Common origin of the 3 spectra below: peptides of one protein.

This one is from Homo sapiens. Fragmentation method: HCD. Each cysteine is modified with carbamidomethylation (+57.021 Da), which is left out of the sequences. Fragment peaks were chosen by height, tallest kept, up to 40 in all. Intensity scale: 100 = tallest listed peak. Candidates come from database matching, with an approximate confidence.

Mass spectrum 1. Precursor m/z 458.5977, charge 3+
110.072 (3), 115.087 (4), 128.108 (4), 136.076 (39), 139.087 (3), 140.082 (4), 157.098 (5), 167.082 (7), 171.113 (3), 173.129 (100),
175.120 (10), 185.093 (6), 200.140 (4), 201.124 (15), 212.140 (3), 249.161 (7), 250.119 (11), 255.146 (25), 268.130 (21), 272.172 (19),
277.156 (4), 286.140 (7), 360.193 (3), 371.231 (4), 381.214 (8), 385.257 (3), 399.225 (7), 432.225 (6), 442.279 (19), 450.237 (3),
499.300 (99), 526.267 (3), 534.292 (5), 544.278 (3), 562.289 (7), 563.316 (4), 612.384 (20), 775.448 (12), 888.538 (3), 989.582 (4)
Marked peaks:
136.076: imm. Y
157.098: int(PS-28)
167.082: int(PS-18)
171.113: int(LG)
173.129: a2
175.120: y1
185.093: int(PS)
201.124: b2
249.161: int(LY-28)
255.146: y2-17
268.130: int(PST-18)
272.172: y2
277.156: int(LY)
286.140: int(PST)
385.257: y3
399.225: int(LPST)
442.279: y4
499.300: y5
562.289: int(PSTLY)
612.384: y6
775.448: y7
888.538: y8
989.582: y9
ID: SLPSTLYLGGLPR
Match probability: 0.99

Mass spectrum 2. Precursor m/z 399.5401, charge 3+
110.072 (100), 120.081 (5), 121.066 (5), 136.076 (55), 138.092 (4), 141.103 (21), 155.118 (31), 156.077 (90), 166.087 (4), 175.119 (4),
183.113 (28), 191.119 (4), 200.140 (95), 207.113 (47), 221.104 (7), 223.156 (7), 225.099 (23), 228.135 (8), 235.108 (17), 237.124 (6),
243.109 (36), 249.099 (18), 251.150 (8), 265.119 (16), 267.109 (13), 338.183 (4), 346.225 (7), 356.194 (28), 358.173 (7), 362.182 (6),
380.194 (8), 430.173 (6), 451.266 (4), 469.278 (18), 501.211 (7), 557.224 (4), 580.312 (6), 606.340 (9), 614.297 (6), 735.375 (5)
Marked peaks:
110.072: imm. H
136.076: imm. Y
156.077: y1
200.140: a2
207.113: int(AY-28)
223.156: int(HI-28)
225.099: y2-18
228.135: b2
235.108: int(AY)
243.109: y2
249.099: int(EH-18)
251.150: int(HI)
267.109: int(EH)
338.183: y3-18
356.194: y3
362.182: int(EHI-18)
380.194: int(EHI)
430.173: int(YEH)
451.266: y4-18
469.278: y4
501.211: int(AYEH)
606.340: y5
735.375: y6
ID: NIAYEHILSH
Match probability: 0.99

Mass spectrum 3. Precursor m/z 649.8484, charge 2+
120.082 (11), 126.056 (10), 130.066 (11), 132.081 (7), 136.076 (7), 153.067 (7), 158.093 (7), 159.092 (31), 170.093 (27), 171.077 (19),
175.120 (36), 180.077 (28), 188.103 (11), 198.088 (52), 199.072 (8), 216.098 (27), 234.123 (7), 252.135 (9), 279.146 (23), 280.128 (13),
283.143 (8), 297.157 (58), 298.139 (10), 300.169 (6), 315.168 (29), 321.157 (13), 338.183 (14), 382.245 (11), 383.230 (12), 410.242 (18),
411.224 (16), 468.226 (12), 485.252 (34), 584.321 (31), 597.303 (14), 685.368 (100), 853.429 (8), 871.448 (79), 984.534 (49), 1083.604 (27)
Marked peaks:
120.082: imm. F
136.076: imm. Y
158.093: y1-17
159.092: imm. W
175.120: y1
188.103: a2
198.088: b2-18
199.072: b2-17
216.098: b2
297.157: b3-18
298.139: b3-17
300.169: int(LW)
315.168: b3
321.157: y2-17
338.183: y2
410.242: b4-18
411.224: b4-17
468.226: y3-17
485.252: y3
584.321: y4
597.303: b5-17
685.368: y5
871.448: y6
984.534: y7
1083.604: y8
ID: QSVLWTVFYR
Match probability: 0.99

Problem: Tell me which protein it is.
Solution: Carbonic anhydrase 14 (CA14, Q9ULX7).

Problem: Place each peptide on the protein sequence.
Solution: SLPSTLYLGGLPR (89-101), NIAYEHILSH (171-180), QSVLWTVFYR (223-232).

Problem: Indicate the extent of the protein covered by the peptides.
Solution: The protein has 337 residues and they cover 33 of them (10%).